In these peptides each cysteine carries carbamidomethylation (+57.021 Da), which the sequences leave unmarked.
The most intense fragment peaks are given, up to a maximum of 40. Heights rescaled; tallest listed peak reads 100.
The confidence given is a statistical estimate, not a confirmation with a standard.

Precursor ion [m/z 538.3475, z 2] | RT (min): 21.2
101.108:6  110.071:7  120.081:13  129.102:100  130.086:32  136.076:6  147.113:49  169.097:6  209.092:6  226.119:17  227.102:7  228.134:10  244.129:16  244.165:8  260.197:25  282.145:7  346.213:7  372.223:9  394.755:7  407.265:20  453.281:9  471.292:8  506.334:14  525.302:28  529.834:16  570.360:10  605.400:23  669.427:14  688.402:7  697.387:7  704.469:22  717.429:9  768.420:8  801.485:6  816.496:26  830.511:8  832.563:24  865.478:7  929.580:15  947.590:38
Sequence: KDKVVVFLK 99%
Theoretical neutral mass: 1074.6801 Da
Mass error: +0.3 ppm
Explained intensity: 79%
Backbone bonds with an ion: 8 of 8
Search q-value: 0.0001
Protein match: Glutaredoxin-related protein 5, mitochondrial (GLRX5, Q86SX6)
Location: 51-59
Species: Homo sapiens
Measured neutral mass: 1074.680 Da
Fragment assignments:
m/z 101.108: a_1
m/z 120.081: immonium F
m/z 129.102: y_1-H2O
m/z 130.086: y_1-NH3
m/z 147.113: y_1
m/z 226.119: b_2-H2O
m/z 227.102: b_2-NH3
m/z 244.129: b_2
m/z 260.197: y_2
m/z 346.213: internal-VVF
m/z 372.223: b_3
m/z 407.265: y_3
m/z 453.281: b_4-H2O
m/z 471.292: b_4
m/z 506.334: y_4
m/z 529.834: prec-NH3(2+)
m/z 570.360: b_5
m/z 605.400: y_5
m/z 669.427: b_6
m/z 704.469: y_6
m/z 816.496: b_7
m/z 832.563: y_7
m/z 929.580: b_8
m/z 947.590: y_8

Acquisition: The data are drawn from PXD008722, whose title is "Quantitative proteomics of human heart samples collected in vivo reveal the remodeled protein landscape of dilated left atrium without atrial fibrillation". Material from Homo sapiens was analysed. Proteolytic enzyme: trypsin. Spectra were recorded on Q Exactive using HCD fragmentation.